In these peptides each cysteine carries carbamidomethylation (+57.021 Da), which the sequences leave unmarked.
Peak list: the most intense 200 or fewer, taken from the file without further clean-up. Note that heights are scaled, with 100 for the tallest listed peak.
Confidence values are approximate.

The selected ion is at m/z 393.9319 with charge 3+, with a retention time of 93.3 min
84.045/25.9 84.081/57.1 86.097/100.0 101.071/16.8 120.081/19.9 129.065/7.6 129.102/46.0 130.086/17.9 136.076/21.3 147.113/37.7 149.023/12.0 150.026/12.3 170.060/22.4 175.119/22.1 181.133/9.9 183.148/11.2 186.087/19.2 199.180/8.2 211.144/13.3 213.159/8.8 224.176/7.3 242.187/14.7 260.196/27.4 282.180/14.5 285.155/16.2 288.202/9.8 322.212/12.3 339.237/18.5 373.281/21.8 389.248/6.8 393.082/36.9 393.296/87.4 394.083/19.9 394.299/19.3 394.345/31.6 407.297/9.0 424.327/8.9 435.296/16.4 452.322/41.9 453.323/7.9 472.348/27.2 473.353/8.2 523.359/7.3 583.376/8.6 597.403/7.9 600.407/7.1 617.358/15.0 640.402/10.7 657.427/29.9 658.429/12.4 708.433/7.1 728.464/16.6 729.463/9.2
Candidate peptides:
1) KLPLAGQVLLK - 0.99
PTMs: none | Formula: C56H102N14O13 | Monoisotopic mass: 1178.7751 Da | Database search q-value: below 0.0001 | From protein: Insulin-like growth factor 2 mRNA-binding protein 2 (IGF2BP2, Q9Y6M1) | Protein positions: 27-37 | Taxon: Homo sapiens | Measured neutral mass: 1178.774 Da | Residues whose order the peaks leave open: K1-L2
Peak labels: 84.045 [Q-17 immonium] | 84.081 [K-17 immonium] | 86.097 [L/I immonium] | 101.071 [Q immonium] | 129.065 [int AG] | 129.102 [y1-18] | 130.086 [y1-17] | 147.113 [y1] | 183.148 [int LP-28] | 186.087 [int GQ] | 211.144 [int LP] | 213.159 [int VL] | 224.176 [b2-18] | 242.187 [b2] | 260.196 [y2] | 282.180 [b6-17(2+)] | 285.155 [int GQV] | 322.212 [b3-17] | 339.237 [b3] | 373.281 [y3] | 424.327 [a4] | 435.296 [b4-17] | 452.322 [b4] | 453.323 [b4 13C] | 472.348 [y4] | 473.353 [y4 13C] | 523.359 [b5] | 583.376 [y5-17] | 600.407 [y5] | 640.402 [y6-17] | 657.427 [y6] | 658.429 [y6 13C] | 708.433 [b7] | 728.464 [y7] | 729.463 [y7 13C]

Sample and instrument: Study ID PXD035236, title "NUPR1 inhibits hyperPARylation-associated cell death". Source species: Homo sapiens. The sample: strain: MiaPaCa-2; material: cell lysate immunoprecipitate; genotype: Flag-NUPR1 overexpression; treatment: glucose starvation; time: 24 h; extract: anti-Flag immunoprecipitation. Enzymatic digestion was performed using trypsin. Acquisition: HCD on Q Exactive Plus.